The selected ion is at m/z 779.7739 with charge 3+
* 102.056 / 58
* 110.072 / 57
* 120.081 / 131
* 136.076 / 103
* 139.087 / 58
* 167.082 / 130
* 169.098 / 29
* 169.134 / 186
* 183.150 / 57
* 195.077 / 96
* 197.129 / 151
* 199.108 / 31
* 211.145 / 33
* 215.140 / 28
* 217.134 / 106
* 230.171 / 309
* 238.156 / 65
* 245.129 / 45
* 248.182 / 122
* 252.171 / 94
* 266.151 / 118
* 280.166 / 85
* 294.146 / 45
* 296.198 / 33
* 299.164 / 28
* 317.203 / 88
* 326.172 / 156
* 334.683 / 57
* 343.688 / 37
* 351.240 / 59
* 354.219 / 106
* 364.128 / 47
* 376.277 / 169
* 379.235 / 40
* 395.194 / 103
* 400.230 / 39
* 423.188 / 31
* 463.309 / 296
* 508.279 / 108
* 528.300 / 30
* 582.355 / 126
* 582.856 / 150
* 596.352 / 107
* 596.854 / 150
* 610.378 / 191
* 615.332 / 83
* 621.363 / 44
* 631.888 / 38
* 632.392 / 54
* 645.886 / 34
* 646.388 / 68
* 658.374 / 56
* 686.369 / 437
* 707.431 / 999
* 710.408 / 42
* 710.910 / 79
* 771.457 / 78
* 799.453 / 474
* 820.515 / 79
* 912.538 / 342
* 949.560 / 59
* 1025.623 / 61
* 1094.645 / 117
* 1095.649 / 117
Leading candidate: (+229.16)-SPNSAILLS(+79.97)PVEIPFSK(+229.16)
Conf.: 0.99
Chemical formula: C99[13C]8H176N21[15N]2O32P; Monoisotopic mass: 2336.2798 Da; Precursor error: +8.6 ppm; Share of listed intensity explained: 67%; Bonds covered: 13 of 16; Order taken from the database: P2-N3, S9-V11
Marked peaks: 707.431 is y4+ | 799.453 is b6+ | 686.369 is b5+ | 912.538 is b7+ | 230.171 is tag ion | 463.309 is y2+ | 610.378 is y3+ | 169.134 is internal PV-CO | 376.277 is y1+ | 326.172 is internal PVE | 197.129 is internal PV | 120.081 is F immonium | 1095.649 is b9-H3PO4+ 13C | 1094.645 is b9-H3PO4+ | 354.219 is y4++ | 217.134 is internal PF-CO | 317.203 is b1+ | 615.332 is b4+ | 820.515 is y5+ | 771.457 is a6+ | 1025.623 is b8+ | 949.560 is y6+ | 102.056 is E immonium | 183.150 is internal IP-CO | 658.374 is a5+ | 364.128 is internal S(+79.97)PV | 245.129 is internal PF | 211.145 is internal IP | 528.300 is b3+

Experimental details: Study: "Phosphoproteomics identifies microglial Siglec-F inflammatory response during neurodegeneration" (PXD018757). organism=Mus musculus. Sample conditions: method: TMT labelled, phosphopeptide enrichment, LC-MS/MS. Peptides were generated by digestion with trypsin. Fragmented by HCD.